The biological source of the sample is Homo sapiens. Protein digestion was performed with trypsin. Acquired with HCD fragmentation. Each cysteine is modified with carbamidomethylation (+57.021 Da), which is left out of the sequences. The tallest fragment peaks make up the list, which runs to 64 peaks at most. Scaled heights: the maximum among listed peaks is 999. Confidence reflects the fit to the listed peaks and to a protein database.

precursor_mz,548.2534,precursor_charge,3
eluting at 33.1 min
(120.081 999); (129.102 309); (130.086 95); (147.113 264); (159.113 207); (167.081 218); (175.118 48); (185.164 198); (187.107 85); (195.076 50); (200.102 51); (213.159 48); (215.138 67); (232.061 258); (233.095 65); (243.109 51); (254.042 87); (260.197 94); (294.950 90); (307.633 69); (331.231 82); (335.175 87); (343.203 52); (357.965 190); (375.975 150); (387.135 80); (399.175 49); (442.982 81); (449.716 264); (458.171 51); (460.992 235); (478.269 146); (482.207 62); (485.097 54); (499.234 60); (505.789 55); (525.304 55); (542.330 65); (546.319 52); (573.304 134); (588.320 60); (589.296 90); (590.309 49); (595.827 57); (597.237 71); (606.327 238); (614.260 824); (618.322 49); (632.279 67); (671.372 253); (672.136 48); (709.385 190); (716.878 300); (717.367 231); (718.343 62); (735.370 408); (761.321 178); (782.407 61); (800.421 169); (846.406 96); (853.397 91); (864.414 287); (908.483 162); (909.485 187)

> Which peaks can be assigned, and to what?
  120.081 imm F
  129.102 y1-H2O
  130.086 y1-NH3
  147.113 y1
  233.095 a2
  260.197 y2
  307.633 b5-H2O²⁺
  331.231 y3
  478.269 y4
  499.234 b4-H2O
  542.330 y5-CH4SO
  589.296 y5-NH3
  606.327 y5
  614.260 b5-H2O
  671.372 y6-CH4SO
  717.367 y6-H2O
  718.343 y6-NH3
  735.370 y6
  761.321 b6-H2O
  846.406 y7-H2O
  864.414 y7

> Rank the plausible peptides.
EMKQDFEEQM(ox)ALK
Reliability: confident, 99%

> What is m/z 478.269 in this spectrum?
You are looking at y4 at m/z 478.269, which corresponds to the last 4 residues (MALK), charge 1+.

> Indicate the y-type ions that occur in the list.
y1, y2, y3, y4, y5, y6 and y7.